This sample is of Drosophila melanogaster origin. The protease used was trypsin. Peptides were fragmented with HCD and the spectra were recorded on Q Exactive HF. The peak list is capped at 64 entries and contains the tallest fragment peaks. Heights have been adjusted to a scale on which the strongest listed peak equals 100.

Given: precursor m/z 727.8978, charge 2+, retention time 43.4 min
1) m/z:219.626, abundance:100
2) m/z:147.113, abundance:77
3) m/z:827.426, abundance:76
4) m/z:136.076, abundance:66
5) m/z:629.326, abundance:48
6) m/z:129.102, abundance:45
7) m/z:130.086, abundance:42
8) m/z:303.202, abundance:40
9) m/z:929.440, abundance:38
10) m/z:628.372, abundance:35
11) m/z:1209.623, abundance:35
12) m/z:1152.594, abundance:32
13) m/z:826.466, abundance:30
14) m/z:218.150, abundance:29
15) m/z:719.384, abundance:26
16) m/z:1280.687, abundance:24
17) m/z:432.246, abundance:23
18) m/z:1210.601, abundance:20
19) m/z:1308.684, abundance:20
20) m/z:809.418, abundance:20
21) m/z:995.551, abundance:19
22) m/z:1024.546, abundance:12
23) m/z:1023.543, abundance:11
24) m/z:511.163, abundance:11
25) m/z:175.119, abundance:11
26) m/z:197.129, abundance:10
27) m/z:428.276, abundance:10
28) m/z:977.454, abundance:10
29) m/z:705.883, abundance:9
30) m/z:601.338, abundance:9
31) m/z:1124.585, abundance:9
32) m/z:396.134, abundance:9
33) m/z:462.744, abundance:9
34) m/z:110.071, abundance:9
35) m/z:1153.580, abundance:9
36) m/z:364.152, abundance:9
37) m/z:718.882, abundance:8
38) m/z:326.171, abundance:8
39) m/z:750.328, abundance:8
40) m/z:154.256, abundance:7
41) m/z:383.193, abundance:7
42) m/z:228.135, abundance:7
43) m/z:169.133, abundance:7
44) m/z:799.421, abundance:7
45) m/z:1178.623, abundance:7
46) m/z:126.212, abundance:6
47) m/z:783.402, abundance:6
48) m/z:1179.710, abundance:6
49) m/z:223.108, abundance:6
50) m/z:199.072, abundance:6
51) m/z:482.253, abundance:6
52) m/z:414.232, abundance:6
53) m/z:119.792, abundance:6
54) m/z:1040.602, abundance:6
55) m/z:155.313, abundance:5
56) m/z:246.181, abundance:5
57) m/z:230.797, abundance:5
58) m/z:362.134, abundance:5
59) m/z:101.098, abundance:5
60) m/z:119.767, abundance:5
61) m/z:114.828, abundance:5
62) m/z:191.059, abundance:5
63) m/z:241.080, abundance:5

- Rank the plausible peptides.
  REETIPTPVEGVK (confidence 99%)

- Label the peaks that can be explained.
  147.11	y1
827.43	b7
629.33	b5
129.10	y1-H2O
130.09	y1-NH3
303.20	y3
628.37	y6
1209.62	b11
1152.59	b10
826.47	y8
719.38	prec-NH3++
1280.69	y12-H2O
432.25	y4
1308.68	b12
809.42	b7-H2O
995.55	a9
1024.55	b9 13C
1023.54	b9
197.13	PV internal
462.74	b8++
326.17	PVE internal
383.19	PVEG internal
169.13	PV-CO internal
414.23	y4-H2O
1040.60	y10
246.18	y2

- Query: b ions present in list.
  b5, b7, b8, b9, b10, b11 and b12.

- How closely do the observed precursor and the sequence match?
  The m/z calculates to 727.8961, so the error is +2.3 ppm.